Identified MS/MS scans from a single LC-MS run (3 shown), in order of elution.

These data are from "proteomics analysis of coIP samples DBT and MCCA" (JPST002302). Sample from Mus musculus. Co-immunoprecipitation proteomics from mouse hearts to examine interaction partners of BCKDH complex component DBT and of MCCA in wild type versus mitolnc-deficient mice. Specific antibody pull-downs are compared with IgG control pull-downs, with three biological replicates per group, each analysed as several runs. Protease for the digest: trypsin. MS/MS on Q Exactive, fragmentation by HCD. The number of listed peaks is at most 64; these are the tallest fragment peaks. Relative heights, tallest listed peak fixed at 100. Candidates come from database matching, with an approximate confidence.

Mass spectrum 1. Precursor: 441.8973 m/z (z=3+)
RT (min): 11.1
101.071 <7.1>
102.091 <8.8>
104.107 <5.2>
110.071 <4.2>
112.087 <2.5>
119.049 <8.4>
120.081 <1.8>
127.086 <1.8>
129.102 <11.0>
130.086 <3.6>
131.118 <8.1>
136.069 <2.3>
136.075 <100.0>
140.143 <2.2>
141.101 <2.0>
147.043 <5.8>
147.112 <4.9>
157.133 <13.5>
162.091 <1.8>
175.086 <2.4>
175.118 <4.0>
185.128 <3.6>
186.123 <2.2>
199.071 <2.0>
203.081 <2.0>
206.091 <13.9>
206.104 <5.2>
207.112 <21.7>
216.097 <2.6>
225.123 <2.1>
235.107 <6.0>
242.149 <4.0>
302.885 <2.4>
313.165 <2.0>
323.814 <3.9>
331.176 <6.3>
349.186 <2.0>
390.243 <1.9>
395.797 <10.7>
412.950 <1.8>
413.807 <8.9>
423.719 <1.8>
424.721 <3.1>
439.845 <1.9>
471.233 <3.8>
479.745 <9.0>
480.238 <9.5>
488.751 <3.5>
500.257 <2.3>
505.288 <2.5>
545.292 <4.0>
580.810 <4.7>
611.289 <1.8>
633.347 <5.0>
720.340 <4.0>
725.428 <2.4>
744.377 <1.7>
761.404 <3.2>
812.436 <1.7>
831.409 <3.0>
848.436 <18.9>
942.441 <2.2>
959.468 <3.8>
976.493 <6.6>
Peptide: YALQSQQRW[Oxidation]K
Match confidence: highly likely
Fragment assignments:
147.112: y1
349.186: y2
505.288: y3
633.347: y4
761.404: y5
848.436: y6
424.721: y6^2+
976.493: y7
488.751: y7^2+
545.292: y8^2+
580.810: y9^2+
235.107: b2
129.102: y1-H2O
130.086: y1-NH3
331.176: y2-H2O
744.377: y5-NH3
831.409: y6-NH3
959.468: y7-NH3
480.238: y7-NH3^2+
207.112: a2
157.133: internal AL-CO
185.128: internal AL
216.097: internal QS
242.149: internal LQ
500.257: internal SQQR
101.071: Imm-Q
112.087: Imm-R-NH3
136.075: Imm-Y

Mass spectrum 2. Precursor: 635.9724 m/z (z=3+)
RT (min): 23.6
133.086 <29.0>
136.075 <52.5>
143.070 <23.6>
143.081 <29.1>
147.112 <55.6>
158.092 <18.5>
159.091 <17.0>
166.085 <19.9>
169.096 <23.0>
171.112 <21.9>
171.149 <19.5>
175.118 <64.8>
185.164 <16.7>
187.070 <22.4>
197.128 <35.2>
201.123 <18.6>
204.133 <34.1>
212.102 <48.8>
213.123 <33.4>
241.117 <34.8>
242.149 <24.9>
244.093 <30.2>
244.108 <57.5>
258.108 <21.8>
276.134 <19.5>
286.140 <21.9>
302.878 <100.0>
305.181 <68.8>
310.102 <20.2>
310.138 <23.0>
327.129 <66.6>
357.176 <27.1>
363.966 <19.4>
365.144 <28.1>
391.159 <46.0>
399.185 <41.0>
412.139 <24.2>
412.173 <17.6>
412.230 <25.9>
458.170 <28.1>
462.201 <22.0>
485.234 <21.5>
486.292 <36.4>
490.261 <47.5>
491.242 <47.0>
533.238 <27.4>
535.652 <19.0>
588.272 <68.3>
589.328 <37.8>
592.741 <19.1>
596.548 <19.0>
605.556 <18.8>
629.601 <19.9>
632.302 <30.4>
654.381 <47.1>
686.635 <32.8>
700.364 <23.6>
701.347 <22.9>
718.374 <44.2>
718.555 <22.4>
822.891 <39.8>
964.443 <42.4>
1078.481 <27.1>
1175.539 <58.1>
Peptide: AAVDAGFVPNDMQ[Deamidated]VGQTGK
Match confidence: highly likely
Not ruled out: AAVDAGFVPNDMQVGQ[Deamidated]TGK (less likely)
Too few site-determining ions to place the modification firmly.
Fragment assignments (top candidate):
147.112: y1
204.133: y2
305.181: y3
490.261: y5
589.328: y6
718.374: y7
964.443: y9
1078.481: y10
1175.539: y11
588.272: y11^2+
143.081: b2
242.149: b3
357.176: b4
485.234: b6
632.302: b7
700.364: y7-H2O
701.347: y7-NH3
244.093: internal DAG
276.134: internal AGF
286.140: internal AVD
327.129: internal PND
391.159: internal DAGF
458.170: internal PNDM

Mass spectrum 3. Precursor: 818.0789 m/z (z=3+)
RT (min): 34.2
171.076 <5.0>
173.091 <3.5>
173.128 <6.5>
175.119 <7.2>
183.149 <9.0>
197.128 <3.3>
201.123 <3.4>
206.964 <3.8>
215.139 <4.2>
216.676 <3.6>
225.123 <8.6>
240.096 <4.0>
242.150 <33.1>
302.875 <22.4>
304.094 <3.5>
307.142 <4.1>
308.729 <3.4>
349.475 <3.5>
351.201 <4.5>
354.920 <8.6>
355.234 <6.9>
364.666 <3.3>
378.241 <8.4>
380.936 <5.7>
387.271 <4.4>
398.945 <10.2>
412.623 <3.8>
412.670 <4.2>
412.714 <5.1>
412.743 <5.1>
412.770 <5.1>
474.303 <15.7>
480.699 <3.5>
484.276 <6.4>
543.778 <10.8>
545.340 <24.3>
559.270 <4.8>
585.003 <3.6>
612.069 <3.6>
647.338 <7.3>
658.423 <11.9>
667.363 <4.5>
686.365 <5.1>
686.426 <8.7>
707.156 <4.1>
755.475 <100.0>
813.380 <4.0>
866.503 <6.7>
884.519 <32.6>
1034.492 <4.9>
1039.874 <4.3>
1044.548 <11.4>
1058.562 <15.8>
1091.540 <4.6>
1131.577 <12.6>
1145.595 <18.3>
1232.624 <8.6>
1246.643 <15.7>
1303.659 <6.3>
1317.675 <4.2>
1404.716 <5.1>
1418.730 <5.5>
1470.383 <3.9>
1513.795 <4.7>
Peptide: LQLEYC[Carbamidomethyl]NLTATSC[Propionamide]EPLASVLR
Match confidence: highly likely
Fragment assignments:
175.119: y1
387.271: y3
474.303: y4
545.340: y5
658.423: y6
755.475: y7
378.241: y7^2+
884.519: y8
1058.562: y9
1145.595: y10
1246.643: y11
1317.675: y12
1418.730: y13
242.150: b2
355.234: b3
484.276: b4
647.338: b5
1034.492: b8
866.503: y8-H2O
1513.795: y14-H2O
225.123: b2-NH3
173.091: internal TA
197.128: internal LT-H2O
215.139: internal LT
304.094: internal C[Propionamide]E